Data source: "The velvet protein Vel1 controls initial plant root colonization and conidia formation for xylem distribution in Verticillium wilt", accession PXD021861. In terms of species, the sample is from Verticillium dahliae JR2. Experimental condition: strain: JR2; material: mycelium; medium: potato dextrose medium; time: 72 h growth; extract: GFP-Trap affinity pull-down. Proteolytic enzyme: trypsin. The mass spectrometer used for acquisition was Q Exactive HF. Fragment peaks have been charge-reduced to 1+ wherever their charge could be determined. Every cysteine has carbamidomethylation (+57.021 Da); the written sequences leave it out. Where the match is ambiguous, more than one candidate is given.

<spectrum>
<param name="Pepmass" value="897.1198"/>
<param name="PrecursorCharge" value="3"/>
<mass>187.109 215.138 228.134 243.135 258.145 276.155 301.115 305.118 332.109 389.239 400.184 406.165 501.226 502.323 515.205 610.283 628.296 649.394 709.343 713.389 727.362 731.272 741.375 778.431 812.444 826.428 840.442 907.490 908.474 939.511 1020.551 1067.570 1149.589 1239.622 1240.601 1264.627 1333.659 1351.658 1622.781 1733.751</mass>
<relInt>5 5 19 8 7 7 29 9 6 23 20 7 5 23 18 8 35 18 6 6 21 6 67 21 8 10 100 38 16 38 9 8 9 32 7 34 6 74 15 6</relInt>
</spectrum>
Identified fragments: [(276.155, "y2 +EK"), (389.239, "y3 +L"), (502.323, "y4 +L"), (649.394, "y5 +F"), (778.431, "y6 +E"), (1020.551, "y8 +IE"), (1149.589, "y9 +E"), (1264.627, "y10 +D"), (1351.658, "y11 +S"), (1622.781, "y14 +GDV"), (628.296, "b7"), (741.375, "b8 +I"), (840.442, "b9 +V"), (939.511, "b10 +V"), (1067.570, "b11 +Q"), (1239.622, "b13 +GD"), (258.145, "y2-H2O"), (1333.659, "y11-H2O"), (610.283, "b7-H2O"), (812.444, "a9"), (187.109, "int(VS)"), (215.138, "int(EI-CO)"), (228.134, "int(VQ)"), (243.135, "int(EI)"), (301.115, "int(QGD)"), (332.109, "int(SDE)"), (400.184, "int(VQGD)"), (515.205, "int(PSGGSE)")]
Possible sequences:
#1 LPSGGSEIVVQGDVSDEIEEFLLEK (0.99)
Calculated mass: 2688.3382 Da; Precursor error: -0.2 ppm; Explained intensity: 83%; Cleavages seen: 15 of 24; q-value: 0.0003; Precursor neutral mass: 2688.338 Da